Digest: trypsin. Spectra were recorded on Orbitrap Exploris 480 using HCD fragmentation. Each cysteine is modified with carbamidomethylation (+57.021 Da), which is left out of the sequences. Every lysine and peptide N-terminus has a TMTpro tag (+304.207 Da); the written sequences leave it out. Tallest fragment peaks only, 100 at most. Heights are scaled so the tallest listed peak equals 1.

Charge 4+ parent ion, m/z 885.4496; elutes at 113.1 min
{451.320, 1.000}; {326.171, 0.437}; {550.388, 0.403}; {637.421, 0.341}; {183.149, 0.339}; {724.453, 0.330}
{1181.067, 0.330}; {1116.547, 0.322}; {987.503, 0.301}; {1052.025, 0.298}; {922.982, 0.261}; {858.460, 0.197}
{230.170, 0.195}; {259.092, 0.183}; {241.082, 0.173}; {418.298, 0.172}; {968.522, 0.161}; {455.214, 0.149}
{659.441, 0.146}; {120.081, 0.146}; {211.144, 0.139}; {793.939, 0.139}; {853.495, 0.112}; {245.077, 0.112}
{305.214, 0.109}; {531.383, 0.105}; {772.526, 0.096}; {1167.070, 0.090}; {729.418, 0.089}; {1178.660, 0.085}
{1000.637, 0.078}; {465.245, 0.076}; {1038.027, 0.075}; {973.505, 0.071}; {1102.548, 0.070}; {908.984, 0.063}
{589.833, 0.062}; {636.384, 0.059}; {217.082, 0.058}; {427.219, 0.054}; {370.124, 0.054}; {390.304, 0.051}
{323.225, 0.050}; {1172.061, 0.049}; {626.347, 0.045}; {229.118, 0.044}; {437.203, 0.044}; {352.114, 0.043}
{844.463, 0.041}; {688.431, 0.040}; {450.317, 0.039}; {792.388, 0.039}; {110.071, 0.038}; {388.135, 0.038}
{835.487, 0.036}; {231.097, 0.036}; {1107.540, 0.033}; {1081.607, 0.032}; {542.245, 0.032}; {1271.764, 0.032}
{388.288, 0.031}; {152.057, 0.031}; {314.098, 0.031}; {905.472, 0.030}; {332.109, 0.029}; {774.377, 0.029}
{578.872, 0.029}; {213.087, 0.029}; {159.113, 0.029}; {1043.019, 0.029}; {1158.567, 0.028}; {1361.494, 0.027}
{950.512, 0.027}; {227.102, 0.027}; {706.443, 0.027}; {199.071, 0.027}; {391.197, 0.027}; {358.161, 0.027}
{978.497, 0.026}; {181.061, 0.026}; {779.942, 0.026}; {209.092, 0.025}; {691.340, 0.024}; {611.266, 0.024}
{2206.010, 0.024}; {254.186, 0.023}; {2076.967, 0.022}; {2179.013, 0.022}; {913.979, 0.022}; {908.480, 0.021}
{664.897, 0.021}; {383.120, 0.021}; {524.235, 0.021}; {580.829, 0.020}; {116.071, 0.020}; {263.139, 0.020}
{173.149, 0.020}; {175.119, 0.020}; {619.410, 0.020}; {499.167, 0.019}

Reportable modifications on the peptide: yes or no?
No, none.

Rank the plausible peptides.
LLQIIDRDGEEEEEEEEPLDESSVK
Confidence: 99%

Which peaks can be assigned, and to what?
y1 at 451.320, internal PLD at 326.171, y2 at 550.388, y3 at 637.421, internal PL-CO at 183.149, y4 at 724.453, b17++ at 1181.067, b16++ at 1116.547, b14++ at 987.503, b15++ at 1052.025, b13++ at 922.982, b12++ at 858.460, internal EE at 259.092, internal EE-H2O at 241.082, b1 at 418.298, y6 at 968.522, internal EPLD at 455.214, b3 at 659.441, internal PL at 211.144, b11++ at 793.939, y5 at 853.495, internal DE at 245.077, tag ion at 305.214, b2 at 531.383, b4 at 772.526, b10++ at 729.418, y8 at 1178.660, b6 at 1000.637, y8++ at 589.833, b8++ at 636.384, internal ES at 217.082, internal EEE-H2O at 370.124, a1 at 390.304, b17-H2O++ at 1172.061, internal ID at 229.118, internal EEE at 388.135, y5-H2O at 835.487, internal EE-CO at 231.097, b16-H2O++ at 1107.540, y7 at 1081.607, internal PLDES at 542.245, b8 at 1271.764, internal DES-H2O at 314.098, internal DES at 332.109, b7++ at 578.872, b15-H2O++ at 1043.019, y6-H2O at 950.512, internal EP at 227.102, y4-H2O at 706.443, internal ES-H2O at 199.071, internal LDE at 358.161, b14-H2O++ at 978.497, internal EP-H2O at 209.092, b13-H2O++ at 913.979, b9++ at 664.897, y8-H2O++ at 580.829, y3-H2O at 619.410

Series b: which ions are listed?
b1, b2, b3, b4, b6, b7, b8, b9, b10, b11, b12, b13, b14, b15, b16 and b17.

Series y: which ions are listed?
y1, y2, y3, y4, y5, y6, y7 and y8.

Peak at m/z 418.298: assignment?
Peak at m/z 418.298, assigned b1: the first residue (L), charge 1+.

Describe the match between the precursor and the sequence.
A theoretical m/z of 885.4499 puts the error at -0.4 ppm.